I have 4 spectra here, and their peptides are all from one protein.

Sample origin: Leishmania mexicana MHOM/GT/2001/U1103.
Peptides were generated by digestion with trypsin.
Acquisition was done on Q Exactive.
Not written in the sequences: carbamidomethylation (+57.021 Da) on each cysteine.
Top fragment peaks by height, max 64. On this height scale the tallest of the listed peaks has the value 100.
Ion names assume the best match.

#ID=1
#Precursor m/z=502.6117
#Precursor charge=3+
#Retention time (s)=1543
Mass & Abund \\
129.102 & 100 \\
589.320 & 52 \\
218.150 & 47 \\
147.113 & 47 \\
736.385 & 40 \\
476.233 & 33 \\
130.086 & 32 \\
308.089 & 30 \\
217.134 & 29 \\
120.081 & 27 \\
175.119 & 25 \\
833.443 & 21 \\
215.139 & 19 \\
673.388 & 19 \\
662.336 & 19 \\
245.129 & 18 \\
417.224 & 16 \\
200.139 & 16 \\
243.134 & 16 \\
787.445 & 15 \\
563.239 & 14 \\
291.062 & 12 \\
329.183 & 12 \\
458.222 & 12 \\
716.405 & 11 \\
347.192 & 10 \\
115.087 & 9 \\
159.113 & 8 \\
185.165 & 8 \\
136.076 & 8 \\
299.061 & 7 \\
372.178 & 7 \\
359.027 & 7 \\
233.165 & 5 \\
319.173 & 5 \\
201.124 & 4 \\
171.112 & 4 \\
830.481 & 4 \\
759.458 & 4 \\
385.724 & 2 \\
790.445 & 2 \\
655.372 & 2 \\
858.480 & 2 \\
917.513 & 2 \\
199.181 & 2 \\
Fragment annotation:
- y1, 147.113
- y2, 218.150
- y3, 347.192
- y4, 476.233
- y5, 589.320
- y6, 736.385
- y7, 833.443
- y7(2+), 417.224
- b2(2+), 129.102
- b6, 673.388
- b7(2+), 385.724
- b8, 917.513
- y1-NH3, 130.086
- y2-H2O, 200.139
- y2-NH3, 201.124
- y3-H2O, 329.183
- y4-H2O, 458.222
- b6-H2O, 655.372
- int. LE-CO, 215.139
- int. PF-CO, 217.134
- int. LE, 243.134
- int. PF, 245.129
- int. IEQ[+0.9840], 372.178
- imm. F, 120.081
Possible peptides:
  KKLESSPFIEQ[+0.9840]AK: 99%

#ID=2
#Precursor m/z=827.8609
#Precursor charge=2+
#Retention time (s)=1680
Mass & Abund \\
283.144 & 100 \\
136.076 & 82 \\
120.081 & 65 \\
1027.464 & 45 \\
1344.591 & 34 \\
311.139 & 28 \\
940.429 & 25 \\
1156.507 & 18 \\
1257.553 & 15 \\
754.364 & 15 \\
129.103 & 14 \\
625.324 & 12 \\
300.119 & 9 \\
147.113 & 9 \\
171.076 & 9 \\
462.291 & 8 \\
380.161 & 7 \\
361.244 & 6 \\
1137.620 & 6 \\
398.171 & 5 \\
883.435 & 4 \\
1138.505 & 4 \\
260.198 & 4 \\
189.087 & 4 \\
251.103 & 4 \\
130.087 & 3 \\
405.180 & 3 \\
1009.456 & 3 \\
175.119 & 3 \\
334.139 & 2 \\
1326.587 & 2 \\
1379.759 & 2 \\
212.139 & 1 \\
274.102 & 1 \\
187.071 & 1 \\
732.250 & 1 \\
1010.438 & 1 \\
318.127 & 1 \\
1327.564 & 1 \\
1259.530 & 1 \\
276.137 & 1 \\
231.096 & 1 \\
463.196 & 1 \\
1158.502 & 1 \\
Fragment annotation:
- y1, 147.113
- y2, 260.198
- y3, 361.244
- y4, 462.291
- y5, 625.324
- y6, 754.364
- y8, 940.429
- y9, 1027.464
- y10, 1156.507
- y11, 1257.553
- y12, 1344.591
- b2, 311.139
- b3, 398.171
- y1-H2O, 129.103
- y1-NH3, 130.087
- y9-H2O, 1009.456
- y9-NH3, 1010.438
- y10-H2O, 1138.505
- y12-H2O, 1326.587
- y12-NH3, 1327.564
- b3-H2O, 380.161
- a2, 283.144
- int. ST-H2O, 171.076
- int. GE, 187.071
- int. ST, 189.087
- int. TE, 231.096
- int. YS, 251.103
- int. ESG, 274.102
- int. STE-H2O, 300.119
- int. STE, 318.127
- imm. F, 120.081
- imm. Y, 136.076
Possible peptides:
  FYSTESGEEM[+31.9898]TTLK: 90%

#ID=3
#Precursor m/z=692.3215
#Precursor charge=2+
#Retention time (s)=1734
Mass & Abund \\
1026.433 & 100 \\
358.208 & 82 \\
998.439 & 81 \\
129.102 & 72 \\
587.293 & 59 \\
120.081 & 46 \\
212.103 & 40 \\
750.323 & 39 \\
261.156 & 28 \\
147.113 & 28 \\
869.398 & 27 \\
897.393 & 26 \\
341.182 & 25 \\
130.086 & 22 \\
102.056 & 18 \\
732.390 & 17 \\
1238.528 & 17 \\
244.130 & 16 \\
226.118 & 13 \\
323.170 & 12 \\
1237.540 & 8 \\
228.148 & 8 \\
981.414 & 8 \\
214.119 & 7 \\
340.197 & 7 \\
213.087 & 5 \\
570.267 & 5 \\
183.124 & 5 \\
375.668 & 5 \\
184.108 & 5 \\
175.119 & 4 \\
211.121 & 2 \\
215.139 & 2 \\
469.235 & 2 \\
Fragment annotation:
- y1, 147.113
- y2, 261.156
- y3, 358.208
- b2, 228.148
- b5, 587.293
- b6, 750.323
- b6(2+), 375.668
- b7, 897.393
- b8, 1026.433
- b10, 1237.540
- y1-H2O, 129.102
- y1-NH3, 130.086
- y2-NH3, 244.130
- y3-H2O, 340.197
- y3-NH3, 341.182
- y4-H2O, 469.235
- b2-NH3, 211.121
- b5-NH3, 570.267
- a7, 869.398
- a8, 998.439
- int. PN-CO, 184.108
- int. PN, 212.103
- imm. E, 102.056
- imm. F, 120.081
Possible peptides:
  RAPFDM[+31.9898]FEPNK: 90%

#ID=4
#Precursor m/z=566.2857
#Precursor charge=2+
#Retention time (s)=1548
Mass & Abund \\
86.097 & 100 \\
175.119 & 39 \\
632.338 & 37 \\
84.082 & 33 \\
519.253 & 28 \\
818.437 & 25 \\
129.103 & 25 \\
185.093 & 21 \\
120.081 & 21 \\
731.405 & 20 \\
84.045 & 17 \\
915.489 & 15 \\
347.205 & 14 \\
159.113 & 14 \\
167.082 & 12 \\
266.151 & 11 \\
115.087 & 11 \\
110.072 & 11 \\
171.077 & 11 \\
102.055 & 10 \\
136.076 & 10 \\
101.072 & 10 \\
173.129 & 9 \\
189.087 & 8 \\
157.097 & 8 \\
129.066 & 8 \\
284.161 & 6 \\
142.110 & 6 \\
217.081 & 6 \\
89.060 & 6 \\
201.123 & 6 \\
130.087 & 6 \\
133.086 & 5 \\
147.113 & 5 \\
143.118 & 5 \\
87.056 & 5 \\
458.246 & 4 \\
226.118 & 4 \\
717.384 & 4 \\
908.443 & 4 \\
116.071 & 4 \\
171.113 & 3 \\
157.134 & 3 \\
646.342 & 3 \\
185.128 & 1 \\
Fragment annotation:
- y1, 175.119
- y3, 347.205
- y5, 519.253
- y6, 632.338
- y7, 731.405
- y8, 818.437
- y9, 915.489
- y9(2+), 458.246
- b2, 217.081
- a2, 189.087
- int. LG-CO, 143.118
- int. PS-CO, 157.097
- int. PS-H2O, 167.082
- int. LG, 171.113
- int. PS, 185.093
- int. PSV-H2O, 266.151
- int. PSV, 284.161
- imm. L/I, 86.097
Possible peptides:
  TDPSVLGDATR: 99%

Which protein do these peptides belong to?
Heat shock protein 83-1 (LMXM_32_0312, E9B3L2).

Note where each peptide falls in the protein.
TDPSVLGDATR (50-60), RAPFDMFEPNK (318-328), FYSTESGEEMTTLK (437-450), KKLESSPFIEQAK (472-484).

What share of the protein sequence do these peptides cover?
They cover 7% of the protein, 49 of its 701 residues.